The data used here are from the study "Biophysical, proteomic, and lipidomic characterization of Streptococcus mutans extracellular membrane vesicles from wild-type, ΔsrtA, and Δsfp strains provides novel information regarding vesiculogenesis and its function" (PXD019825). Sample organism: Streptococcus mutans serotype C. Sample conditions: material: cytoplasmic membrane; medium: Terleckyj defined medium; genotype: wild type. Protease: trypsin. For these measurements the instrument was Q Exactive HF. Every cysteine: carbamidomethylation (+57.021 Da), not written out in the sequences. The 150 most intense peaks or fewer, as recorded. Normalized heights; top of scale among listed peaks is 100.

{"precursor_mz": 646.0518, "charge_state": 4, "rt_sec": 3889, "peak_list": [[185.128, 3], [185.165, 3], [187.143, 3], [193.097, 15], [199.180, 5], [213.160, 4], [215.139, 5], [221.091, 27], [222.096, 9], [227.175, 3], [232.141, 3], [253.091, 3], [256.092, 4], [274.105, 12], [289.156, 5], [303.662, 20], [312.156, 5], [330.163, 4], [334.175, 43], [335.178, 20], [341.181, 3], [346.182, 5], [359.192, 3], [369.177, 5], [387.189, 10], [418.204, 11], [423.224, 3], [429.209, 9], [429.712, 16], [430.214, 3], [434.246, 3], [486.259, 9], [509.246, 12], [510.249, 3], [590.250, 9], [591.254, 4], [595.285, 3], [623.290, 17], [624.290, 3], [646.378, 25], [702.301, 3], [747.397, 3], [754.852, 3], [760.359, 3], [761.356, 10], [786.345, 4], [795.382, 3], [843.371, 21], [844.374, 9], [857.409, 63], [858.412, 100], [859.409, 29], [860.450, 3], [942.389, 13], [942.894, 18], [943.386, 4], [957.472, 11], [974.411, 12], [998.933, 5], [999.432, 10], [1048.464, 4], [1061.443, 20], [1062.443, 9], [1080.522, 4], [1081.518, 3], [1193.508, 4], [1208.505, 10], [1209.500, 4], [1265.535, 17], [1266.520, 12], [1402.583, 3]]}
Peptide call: VGDTLVIHDTGAHGFSMGYNYNGR, 0.99
PTMs: none
Error: -1.3 ppm
Share of listed intensity explained: 33%
Cleavages seen: 14 of 23
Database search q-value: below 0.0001
Protein match: Diaminopimelate decarboxylase (IGS65_000180, A0AAX1K2E6)
Fragment assignments:
232.14 y2+
256.09 internal GDT-H2O
274.11 internal GDT
312.16 internal DTL-H2O
330.16 internal DTL
346.18 y3+
387.19 internal GDTL
486.26 b5+
509.25 y4+
510.25 y4+ M+1
623.29 y5+
624.29 y5+ M+1
786.35 y6+
795.38 b16-H2O++
843.37 y7+
844.37 y7+ M+1
942.39 y17++
942.89 y17++ M+1
974.41 y8+
998.93 y18++
999.43 y18++ M+1
1048.46 y19++
1061.44 y9+
1062.44 y9+ M+1
1208.51 y10+
1209.50 y10+ M+1
1265.54 y11+
1402.58 y12+